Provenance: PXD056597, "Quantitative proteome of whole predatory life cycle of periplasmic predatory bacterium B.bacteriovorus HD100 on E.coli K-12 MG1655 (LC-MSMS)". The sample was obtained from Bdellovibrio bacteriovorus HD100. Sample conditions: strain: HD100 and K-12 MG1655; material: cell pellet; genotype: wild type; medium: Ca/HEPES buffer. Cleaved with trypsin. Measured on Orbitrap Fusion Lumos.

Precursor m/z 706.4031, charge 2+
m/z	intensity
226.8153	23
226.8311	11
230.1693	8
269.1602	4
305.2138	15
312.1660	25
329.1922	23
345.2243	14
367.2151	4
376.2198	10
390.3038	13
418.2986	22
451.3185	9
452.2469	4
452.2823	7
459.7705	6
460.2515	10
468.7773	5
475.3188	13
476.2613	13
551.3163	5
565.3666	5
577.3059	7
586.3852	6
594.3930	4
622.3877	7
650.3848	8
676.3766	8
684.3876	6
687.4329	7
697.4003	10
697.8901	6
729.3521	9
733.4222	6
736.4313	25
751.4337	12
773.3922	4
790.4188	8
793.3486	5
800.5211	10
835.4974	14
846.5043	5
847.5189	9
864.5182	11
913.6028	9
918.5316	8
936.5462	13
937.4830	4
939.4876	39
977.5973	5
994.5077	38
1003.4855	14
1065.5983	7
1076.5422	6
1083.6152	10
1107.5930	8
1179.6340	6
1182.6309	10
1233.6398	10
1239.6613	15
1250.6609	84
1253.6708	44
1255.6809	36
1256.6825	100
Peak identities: 329.19 [y3] | 476.26 [y4] | 577.31 [y5] | 676.38 [y6] | 790.42 [y7] | 937.48 [y8] | 994.51 [y9] | 418.30 [b1] | 475.32 [b2] | 622.39 [b3] | 736.43 [b4] | 835.50 [b5] | 936.55 [b6] | 1083.62 [b7] | 312.17 [y3-NH3] | 773.39 [y7-NH3] | 918.53 [b6-H2O] | 1065.60 [b7-H2O] | 390.30 [a1] | 594.39 [a3] | 697.40 [prec-H2O 2+] | 697.89 [prec-NH3 2+] | 305.21 [intact tag]
Best match: [+304.2071]-IGFNVTFPGR 99%
Calculated monoisotopic mass: 1410.7944 Da
Share of listed intensity explained: 33%
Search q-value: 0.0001
Source protein: Cytochrome c domain-containing protein (Bd1159, Q6MNS8)
Residues: 167-176
Protein's organism: Bdellovibrio bacteriovorus
Residues the ladder does not order: P8-R10
Another precursor seems to contribute: [+304.2071]-M[+15.9949]VVTLIHPIAM[+15.9949]DDGLR, 3+, precursor 706.38. Ions: 345.22 [y3] | 460.25 [y4] | 551.32 [b2] | 650.38 [b3] | 751.43 [b4] | 793.35 [y7] | 864.52 [b5] | 977.60 [b6] | 1003.49 [y9]